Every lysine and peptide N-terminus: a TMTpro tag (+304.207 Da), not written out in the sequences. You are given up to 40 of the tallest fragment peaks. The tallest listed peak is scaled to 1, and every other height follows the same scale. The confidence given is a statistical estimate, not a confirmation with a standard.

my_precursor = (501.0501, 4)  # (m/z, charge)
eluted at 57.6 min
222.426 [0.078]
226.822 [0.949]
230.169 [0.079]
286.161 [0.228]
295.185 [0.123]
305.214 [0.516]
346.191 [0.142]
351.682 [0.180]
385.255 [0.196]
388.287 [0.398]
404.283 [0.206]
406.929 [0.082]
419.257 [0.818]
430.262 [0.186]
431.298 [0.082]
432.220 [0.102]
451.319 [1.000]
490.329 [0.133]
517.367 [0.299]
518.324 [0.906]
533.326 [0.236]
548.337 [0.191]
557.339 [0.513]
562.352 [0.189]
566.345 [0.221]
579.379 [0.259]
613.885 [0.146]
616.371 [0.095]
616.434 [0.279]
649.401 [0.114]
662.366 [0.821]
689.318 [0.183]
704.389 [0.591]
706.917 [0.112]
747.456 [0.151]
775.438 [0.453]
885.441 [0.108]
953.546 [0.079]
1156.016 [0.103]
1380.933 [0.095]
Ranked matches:
1) NVADALDKDK | confident, 99%
Modifications: only the fixed ones
Monoisotopic mass: 2000.1724 Da
Precursor mass error: -0.5 ppm
Matched intensity: 45%
Backbone bonds with an ion: 8 of 9
Taxon: Bdellovibrio bacteriovorus
Observed mass: 2000.171 Da
Residues whose order the peaks leave open: D7-K8
Fragment annotation: 305.214 = cleaved tag; 419.257 = b1+; 451.319 = y1+; 490.329 = a2+; 518.324 = b2+; 548.337 = y2-H2O+; 557.339 = y4++; 566.345 = y2+; 613.885 = y5++; 649.401 = y6++; 704.389 = b4+; 706.917 = y7++

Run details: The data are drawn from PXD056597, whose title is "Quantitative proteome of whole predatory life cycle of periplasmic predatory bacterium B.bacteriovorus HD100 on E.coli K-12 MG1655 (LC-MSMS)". Sample species: Bdellovibrio bacteriovorus HD100. Digestion was done with trypsin. Note that the instrument was Orbitrap Fusion Lumos.